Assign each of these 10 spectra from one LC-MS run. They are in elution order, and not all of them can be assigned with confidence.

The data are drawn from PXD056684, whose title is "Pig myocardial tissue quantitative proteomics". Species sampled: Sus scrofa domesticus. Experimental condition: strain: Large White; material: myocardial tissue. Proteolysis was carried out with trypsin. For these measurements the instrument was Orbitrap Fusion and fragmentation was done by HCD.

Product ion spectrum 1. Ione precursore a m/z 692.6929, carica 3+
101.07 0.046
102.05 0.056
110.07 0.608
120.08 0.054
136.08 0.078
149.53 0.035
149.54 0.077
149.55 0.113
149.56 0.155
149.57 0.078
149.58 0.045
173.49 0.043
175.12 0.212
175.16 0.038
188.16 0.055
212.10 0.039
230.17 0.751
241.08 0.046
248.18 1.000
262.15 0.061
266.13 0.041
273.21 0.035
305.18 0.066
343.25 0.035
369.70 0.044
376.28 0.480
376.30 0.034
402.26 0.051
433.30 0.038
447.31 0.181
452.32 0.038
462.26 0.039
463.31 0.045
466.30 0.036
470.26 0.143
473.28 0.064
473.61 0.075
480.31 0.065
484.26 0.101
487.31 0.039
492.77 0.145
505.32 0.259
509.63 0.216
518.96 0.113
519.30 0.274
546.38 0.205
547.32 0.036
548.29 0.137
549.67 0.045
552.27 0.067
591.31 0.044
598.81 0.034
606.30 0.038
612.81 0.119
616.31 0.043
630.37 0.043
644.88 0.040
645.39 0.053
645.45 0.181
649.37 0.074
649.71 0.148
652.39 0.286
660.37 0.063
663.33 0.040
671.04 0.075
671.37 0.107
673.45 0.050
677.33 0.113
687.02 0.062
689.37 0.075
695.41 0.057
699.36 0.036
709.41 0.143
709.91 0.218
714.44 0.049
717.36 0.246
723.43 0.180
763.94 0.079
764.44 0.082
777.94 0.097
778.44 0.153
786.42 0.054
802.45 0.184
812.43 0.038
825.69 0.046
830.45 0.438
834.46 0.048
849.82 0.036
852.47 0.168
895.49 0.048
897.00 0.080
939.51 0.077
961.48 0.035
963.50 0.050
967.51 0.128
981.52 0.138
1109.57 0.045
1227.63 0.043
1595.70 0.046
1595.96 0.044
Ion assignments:
230.17,intact tag
110.07,Imm-H
376.28,y1
830.45,b6
652.39,y3
505.32,y2
717.36,b5
802.45,a6
723.43,y4
852.47,y5
981.52,y6
548.29,b8 2+
967.51,b7
612.81,b9 2+
677.33,b10 2+
484.26,b7 2+
939.51,a7
689.37,a5
687.02,p-NH3 3+
102.05,Imm-E
120.08,Imm-F
963.50,y6-H2O
834.46,y5-H2O
101.07,Imm-Q
1109.57,y7
616.31,b4
487.31,y2-H2O
812.43,b6-H2O
699.36,b5-H2O
Matches: {"[+229.1629]-Q[-17.0265]STSTLHQEEAFEK[+229.1629]": "moderate"}
Neutral mass: 2075.057 Da

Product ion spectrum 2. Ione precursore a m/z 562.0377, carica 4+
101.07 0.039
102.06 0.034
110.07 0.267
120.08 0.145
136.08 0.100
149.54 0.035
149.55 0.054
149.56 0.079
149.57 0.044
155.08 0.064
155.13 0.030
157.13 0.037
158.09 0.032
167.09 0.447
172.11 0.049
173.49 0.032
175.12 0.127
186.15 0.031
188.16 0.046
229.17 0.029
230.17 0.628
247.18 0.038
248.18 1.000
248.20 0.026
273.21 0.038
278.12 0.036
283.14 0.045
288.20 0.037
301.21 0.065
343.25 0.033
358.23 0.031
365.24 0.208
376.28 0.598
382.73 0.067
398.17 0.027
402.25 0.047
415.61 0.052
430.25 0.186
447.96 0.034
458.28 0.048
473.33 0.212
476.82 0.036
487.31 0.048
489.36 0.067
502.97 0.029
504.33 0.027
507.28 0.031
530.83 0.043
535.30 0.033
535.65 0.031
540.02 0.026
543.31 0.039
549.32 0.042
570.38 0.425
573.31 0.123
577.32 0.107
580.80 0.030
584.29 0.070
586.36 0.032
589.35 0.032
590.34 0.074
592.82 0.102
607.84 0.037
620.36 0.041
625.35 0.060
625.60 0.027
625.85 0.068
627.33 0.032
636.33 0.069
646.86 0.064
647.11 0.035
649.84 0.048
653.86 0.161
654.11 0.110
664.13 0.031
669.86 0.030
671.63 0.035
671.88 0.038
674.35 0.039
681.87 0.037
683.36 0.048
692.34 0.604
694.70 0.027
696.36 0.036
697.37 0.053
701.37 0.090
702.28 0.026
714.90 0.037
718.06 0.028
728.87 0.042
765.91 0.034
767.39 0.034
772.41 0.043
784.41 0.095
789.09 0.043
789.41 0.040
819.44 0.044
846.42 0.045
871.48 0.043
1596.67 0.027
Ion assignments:
230.17,intact tag
692.34,b4
376.28,y1
570.38,y3
110.07,Imm-H
473.33,y2
430.25,b2
120.08,Imm-F
577.32,b3
136.08,Imm-Y
636.33,y8 2+
382.73,y4 2+
301.21,b1
402.25,a2
283.14,PGQ internal
846.42,b6
549.32,a3
728.87,y10 2+
101.07,Imm-Q
273.21,a1
102.06,Imm-E
627.33,y8-H2O 2+
398.17,DPGQ internal
Matches: {"[+229.1629]-AEFDPGQDTYQH[+57.0215]PPK[+229.1629]": "moderate"}
Neutral mass: 2244.122 Da

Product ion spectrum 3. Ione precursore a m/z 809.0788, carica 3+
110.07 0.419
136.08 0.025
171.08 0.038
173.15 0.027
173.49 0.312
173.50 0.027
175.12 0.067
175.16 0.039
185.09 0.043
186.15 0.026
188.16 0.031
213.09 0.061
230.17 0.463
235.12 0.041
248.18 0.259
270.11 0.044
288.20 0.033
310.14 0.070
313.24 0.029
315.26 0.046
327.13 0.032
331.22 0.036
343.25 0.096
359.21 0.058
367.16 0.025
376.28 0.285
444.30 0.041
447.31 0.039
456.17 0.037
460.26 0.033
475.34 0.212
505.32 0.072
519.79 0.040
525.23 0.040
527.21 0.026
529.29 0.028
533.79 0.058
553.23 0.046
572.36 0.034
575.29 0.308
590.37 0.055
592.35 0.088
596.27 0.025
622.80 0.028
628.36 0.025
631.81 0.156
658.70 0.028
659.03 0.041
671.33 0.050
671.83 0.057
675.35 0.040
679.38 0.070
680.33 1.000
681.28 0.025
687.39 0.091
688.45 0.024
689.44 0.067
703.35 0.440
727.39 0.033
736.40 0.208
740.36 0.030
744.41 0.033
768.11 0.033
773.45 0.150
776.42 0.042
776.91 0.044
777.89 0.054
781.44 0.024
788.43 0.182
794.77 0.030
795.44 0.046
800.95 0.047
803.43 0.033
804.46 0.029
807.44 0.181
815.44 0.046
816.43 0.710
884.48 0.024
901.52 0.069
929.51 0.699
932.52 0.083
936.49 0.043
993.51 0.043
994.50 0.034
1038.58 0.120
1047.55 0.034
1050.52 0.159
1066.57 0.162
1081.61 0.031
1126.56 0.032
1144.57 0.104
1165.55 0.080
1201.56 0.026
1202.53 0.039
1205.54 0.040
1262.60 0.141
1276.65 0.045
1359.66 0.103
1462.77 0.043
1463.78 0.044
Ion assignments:
680.33,y12 2+
816.43,b5
929.51,b6
230.17,intact tag
703.35,b4
110.07,Imm-H
575.29,b3
376.28,y1
736.40,y5
788.43,a5
807.44,y6
1066.57,b7
1050.52,y9
631.81,y11 2+
1262.60,y11
1038.58,a7
1359.66,y12
592.35,y3
1165.55,y10
505.32,y2
679.38,y4
310.14,PPD internal
901.52,a6
213.09,PD internal
533.79,b7 2+
359.21,b1
671.83,y12-H2O 2+ isotope
671.33,y12-H2O 2+
553.23,PPDGGE internal
270.11,PDG internal
185.09,PD-CO internal
993.51,y8
936.49,y7
235.12,HP internal
675.35,a4
456.17,PDGGE internal
331.22,a1
460.26,b2
327.13,PDGG internal
622.80,y11-H2O 2+
527.21,PDGGEA internal
367.16,PPDG internal
Matches: {"[+229.1629]-ETN[+0.9840]QLLHPPDGGEAGSSEK[+229.1629]": "very high"}
Organism: Sus scrofa
Neutral mass: 2424.215 Da

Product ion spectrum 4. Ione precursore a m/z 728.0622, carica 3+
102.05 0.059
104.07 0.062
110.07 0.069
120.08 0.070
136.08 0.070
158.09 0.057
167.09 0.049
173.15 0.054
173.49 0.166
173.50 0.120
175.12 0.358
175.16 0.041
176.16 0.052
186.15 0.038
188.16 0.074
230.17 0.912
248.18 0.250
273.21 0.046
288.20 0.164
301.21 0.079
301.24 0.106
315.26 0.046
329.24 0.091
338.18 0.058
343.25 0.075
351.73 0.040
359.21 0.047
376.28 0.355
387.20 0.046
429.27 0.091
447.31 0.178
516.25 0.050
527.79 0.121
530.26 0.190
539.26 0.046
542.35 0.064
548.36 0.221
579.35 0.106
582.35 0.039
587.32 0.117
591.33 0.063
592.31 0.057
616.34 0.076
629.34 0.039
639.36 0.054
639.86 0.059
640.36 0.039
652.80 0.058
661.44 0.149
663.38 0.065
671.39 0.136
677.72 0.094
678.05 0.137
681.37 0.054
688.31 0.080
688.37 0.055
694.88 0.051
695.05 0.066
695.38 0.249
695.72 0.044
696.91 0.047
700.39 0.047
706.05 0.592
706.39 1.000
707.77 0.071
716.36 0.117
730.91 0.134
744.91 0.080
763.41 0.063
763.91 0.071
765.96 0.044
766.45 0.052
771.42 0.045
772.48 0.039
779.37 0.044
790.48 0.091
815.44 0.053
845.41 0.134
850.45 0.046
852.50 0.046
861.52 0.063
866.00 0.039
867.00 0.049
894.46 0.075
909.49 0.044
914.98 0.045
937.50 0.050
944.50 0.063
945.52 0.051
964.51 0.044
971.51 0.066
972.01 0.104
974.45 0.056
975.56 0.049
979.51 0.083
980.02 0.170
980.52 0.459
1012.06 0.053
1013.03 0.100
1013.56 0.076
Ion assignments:
706.39,p-CH4SO 3+
230.17,intact tag
175.12,y1
671.39,b4
429.27,b2
301.21,b1
616.34,y8-H2O 2+
120.08,Imm-F
542.35,b3
102.05,Imm-E
158.09,y1-NH3
766.45,b9 2+ isotope
387.20,y3-CH4SO
273.21,a1
765.96,b9 2+
866.00,b11 2+
Matches: {"[+229.1629]-AQLEFNQIK[+229.1629]AEM[+15.9949]ER at M+1": "low"}
Neutral mass: 2181.165 Da (M+1 peak)

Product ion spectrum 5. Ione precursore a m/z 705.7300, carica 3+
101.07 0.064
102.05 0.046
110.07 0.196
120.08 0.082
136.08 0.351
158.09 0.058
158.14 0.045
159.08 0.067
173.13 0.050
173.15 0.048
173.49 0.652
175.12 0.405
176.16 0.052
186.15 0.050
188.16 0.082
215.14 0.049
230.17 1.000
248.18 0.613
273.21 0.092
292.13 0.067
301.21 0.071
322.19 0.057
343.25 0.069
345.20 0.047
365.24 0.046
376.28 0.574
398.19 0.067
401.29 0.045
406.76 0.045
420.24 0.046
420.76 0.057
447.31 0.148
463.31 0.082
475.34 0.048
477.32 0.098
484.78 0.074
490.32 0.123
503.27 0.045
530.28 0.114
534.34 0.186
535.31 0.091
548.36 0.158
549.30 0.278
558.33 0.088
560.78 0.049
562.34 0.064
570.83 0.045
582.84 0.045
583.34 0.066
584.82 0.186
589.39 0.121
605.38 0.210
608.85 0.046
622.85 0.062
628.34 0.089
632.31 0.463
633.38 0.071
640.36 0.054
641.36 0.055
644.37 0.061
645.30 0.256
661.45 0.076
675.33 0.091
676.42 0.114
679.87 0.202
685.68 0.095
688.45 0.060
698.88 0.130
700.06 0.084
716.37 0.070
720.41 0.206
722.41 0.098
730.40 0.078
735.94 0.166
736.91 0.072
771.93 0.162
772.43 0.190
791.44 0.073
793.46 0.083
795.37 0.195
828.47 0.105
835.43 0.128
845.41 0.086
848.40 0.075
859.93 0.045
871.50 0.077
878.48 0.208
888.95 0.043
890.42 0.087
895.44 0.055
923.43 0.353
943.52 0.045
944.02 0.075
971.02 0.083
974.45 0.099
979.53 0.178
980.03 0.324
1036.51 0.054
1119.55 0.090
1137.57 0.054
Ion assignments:
230.17,intact tag
175.12,y1
645.30,b4
679.87,b8 2+
772.43,b10 2+ isotope
735.94,y10 2+
771.93,b10 2+
530.28,b3
828.47,b11 2+
273.21,a1
558.33,b6 2+
700.06,p-NH3 3+
793.46,y11 2+
871.50,y7
301.21,b1
622.85,b7 2+
644.37,y5
158.09,y1-NH3
102.05,Imm-E
Matches: {"[+229.1629]-ANDDLK[+229.1629]ENIAIVE[+57.0215]R": "moderate"}
Neutral mass: 2114.168 Da

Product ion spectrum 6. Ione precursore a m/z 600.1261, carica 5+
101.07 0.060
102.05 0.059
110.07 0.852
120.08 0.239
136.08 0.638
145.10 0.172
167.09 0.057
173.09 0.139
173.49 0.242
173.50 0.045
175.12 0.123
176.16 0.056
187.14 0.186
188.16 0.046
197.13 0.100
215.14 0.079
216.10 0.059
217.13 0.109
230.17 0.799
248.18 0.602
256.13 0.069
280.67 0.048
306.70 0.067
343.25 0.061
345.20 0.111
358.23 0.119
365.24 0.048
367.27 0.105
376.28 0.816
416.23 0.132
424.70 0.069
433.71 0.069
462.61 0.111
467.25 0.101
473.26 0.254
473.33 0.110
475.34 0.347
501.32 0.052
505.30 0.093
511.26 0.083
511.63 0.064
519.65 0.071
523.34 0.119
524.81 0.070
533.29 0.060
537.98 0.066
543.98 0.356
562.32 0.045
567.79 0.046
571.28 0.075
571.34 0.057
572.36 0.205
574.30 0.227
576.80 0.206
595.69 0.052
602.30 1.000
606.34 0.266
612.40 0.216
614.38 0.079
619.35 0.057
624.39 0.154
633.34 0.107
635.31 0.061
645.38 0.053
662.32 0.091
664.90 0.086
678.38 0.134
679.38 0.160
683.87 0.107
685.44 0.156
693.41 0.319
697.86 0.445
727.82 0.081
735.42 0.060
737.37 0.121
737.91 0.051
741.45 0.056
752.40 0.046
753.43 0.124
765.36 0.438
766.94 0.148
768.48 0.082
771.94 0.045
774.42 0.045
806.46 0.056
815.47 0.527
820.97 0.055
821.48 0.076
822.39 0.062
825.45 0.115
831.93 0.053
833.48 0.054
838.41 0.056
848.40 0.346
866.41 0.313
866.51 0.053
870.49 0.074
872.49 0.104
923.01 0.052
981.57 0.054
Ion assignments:
602.30,b4
110.07,Imm-H
376.28,y1
230.17,intact tag
136.08,Imm-Y
815.47,y10 2+
765.36,b5
543.98,y10 3+
475.34,y2
848.40,b6-H2O
693.41,y8 2+
866.41,b6
473.26,b3
120.08,Imm-F
574.30,a4
612.40,y3
187.14,TI-CO internal
145.10,TA-CO internal
766.94,y9 2+
173.09,TA internal
416.23,b2
737.37,a5
345.20,b1
462.61,y8 3+
872.49,y11 2+
197.13,TI-H2O internal
664.90,y7 2+
614.38,y6 2+
215.14,TI internal
870.49,y5
306.70,y3 2+
511.63,y9 3+
216.10,TN internal
102.05,Imm-E
806.46,y10-H2O 2+
741.45,y4
838.41,a6
645.38,GTK[+229.1629]E internal
923.01,y12 2+
Matches: {"[+229.1629]-DAGEYTITATNPFGTK[+229.1629]EEHVK[+229.1629] at M+1": "very high"}
Neutral mass: 2995.594 Da (M+1 peak)

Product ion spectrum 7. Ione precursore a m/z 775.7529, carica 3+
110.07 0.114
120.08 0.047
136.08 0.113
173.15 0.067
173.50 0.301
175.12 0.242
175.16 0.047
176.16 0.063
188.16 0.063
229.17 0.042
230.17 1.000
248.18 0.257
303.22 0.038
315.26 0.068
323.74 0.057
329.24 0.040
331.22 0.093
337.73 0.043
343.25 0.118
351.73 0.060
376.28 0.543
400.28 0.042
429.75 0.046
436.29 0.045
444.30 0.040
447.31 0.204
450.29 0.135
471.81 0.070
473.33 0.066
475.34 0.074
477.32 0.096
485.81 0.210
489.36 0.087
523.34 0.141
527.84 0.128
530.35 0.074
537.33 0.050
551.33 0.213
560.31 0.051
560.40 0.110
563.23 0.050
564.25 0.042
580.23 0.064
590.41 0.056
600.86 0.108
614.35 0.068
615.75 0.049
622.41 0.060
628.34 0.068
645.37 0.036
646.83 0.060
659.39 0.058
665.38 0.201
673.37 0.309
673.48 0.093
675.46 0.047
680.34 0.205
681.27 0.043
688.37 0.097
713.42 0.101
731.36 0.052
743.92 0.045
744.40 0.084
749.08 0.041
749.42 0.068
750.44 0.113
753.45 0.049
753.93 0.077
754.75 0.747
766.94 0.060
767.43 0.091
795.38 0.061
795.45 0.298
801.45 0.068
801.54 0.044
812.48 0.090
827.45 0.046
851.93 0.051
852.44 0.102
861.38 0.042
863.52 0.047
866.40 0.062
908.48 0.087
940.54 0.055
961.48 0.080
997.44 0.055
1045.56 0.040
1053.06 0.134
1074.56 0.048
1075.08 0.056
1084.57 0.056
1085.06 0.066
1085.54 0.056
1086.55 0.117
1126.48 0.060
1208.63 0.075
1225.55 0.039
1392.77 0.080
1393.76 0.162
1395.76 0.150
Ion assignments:
230.17,intact tag
376.28,y1
523.34,y2
713.42,b5
812.48,b6
614.35,b4
622.41,y3
940.54,b7
753.45,y4
120.08,Imm-F
329.24,b1
Matches: {"[+229.1629]-VNGNVVQSSNTNQMVFK[+229.1629] at M+1": "high"}
Neutral mass: 2324.237 Da (M+1 peak)

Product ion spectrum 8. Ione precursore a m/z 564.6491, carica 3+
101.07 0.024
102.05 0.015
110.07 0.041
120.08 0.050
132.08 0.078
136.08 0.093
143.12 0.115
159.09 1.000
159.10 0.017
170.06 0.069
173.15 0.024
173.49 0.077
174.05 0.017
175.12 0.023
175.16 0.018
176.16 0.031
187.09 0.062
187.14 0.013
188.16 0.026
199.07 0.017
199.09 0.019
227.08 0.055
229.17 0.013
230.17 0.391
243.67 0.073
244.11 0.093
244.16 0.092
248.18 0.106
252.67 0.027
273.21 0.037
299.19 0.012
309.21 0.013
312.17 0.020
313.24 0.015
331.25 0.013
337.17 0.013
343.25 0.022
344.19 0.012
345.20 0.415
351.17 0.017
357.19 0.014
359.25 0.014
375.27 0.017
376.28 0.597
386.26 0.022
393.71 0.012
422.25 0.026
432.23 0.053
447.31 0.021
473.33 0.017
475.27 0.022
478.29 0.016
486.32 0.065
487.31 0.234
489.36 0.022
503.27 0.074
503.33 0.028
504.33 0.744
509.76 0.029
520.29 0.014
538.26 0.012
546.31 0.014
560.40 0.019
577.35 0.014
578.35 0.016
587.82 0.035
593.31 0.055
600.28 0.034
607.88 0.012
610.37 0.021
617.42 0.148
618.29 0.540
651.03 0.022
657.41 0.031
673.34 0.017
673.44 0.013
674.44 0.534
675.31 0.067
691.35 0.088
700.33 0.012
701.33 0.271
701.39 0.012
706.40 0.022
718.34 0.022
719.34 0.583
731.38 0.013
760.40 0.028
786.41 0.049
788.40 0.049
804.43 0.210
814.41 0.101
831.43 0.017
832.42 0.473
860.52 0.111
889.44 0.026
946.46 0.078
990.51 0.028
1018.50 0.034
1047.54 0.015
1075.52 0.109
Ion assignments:
159.09,Imm-W
504.33,y2
376.28,y1
719.34,b5
618.29,b4
674.44,y4
832.42,b6
345.20,b1
230.17,intact tag
701.33,b5-H2O
487.31,y6 2+
804.43,a6
617.42,y3
860.52,y5
1075.52,b8
814.41,b6-H2O
244.11,WG internal
244.16,y2-NH3 2+
691.35,a5
503.27,b3
486.32,y2-H2O
432.23,b2
600.28,b4-H2O
1018.50,b7
657.41,y4-NH3
990.51,a7
252.67,y2 2+
422.25,y5-NH3 2+
101.07,Imm-Q
475.27,a3
1047.54,a8
359.25,y1-NH3
357.19,LWG internal
309.21,y3 2+
Matches: {"[+229.1629]-N[+0.9840]SADTLWGIQK[+229.1629]": "very high"}
Neutral mass: 1690.925 Da

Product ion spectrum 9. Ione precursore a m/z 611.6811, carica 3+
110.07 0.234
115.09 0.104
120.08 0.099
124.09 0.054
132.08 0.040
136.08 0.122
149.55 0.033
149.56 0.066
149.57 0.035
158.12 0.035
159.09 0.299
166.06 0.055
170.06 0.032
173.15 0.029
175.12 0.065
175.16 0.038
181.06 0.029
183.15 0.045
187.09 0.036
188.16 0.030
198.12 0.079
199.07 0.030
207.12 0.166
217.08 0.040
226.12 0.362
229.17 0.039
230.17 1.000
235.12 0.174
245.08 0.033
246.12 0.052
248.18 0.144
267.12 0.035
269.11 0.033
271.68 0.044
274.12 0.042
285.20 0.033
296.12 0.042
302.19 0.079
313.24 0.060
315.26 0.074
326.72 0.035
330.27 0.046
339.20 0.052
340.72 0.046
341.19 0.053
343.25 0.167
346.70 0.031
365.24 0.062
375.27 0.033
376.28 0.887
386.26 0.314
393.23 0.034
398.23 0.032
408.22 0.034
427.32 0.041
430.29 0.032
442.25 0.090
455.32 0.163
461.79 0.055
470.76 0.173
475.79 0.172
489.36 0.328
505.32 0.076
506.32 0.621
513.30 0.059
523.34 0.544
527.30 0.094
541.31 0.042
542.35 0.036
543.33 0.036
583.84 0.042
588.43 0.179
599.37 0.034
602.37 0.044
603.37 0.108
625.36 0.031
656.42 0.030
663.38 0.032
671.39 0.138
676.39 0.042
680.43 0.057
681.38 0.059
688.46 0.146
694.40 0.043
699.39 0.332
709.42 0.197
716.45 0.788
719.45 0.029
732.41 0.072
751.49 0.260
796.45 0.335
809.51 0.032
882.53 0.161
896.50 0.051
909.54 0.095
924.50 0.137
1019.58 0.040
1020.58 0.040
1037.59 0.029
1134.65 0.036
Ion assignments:
230.17,intact tag
376.28,y1
506.32,y2-NH3
523.34,y2
796.45,b5
699.39,b4
159.09,Imm-W
709.42,y3
671.39,a4
924.50,b6
120.08,Imm-F
909.54,y5
681.38,b4-H2O
341.19,b4-H2O 2+
339.20,PQI internal
896.50,a6
1020.58,y6-NH3
1019.58,b7-H2O
1134.65,y7
346.70,y3-NH3 2+
1037.59,b7
Matches: {"[+229.1629]-GSPK[+100.0160]PQISWFK[+229.1629]": "high"}
Neutral mass: 1832.021 Da

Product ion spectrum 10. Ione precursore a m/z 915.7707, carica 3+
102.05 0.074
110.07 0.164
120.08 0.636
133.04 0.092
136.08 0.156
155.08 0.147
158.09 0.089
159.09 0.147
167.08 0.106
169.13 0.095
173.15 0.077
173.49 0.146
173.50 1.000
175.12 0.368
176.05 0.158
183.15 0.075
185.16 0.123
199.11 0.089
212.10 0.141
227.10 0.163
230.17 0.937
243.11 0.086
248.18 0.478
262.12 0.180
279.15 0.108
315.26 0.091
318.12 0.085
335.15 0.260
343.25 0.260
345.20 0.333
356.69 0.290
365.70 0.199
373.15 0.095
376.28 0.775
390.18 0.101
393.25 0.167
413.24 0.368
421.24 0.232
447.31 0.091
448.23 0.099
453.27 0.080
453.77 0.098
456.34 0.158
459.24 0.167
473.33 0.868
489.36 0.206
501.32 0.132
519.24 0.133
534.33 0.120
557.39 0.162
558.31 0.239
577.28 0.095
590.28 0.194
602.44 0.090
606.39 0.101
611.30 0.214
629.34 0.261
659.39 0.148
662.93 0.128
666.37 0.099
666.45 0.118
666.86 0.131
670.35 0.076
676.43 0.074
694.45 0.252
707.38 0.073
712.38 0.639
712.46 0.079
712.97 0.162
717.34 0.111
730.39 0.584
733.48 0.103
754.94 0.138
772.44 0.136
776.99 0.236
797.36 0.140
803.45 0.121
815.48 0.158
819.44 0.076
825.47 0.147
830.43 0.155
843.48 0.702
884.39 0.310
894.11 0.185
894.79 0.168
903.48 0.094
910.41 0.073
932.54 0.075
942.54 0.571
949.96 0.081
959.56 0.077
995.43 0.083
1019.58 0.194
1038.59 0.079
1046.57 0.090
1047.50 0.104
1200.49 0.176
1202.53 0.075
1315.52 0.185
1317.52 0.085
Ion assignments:
230.17,intact tag
843.48,b6
712.38,b5-H2O
120.08,Imm-F
730.39,b5
942.54,b7
175.12,y1
345.20,b1
884.39,y7
629.34,b4
335.15,y2
558.31,b3
611.30,y4
1315.52,y11
1200.49,y10
459.24,b2
815.48,a6
136.08,Imm-Y
825.47,b6-H2O
797.36,y6
390.18,y6-H2O 2+
448.23,y3
133.04,Imm-C(cam)
158.09,y1-NH3
318.12,y2-NH3
102.05,Imm-E
Matches: {"[+229.1629]-N[+0.9840]NVATLVFNQVDSNDSGEYIC[+57.0215]R": "high"}
Neutral mass: 2744.290 Da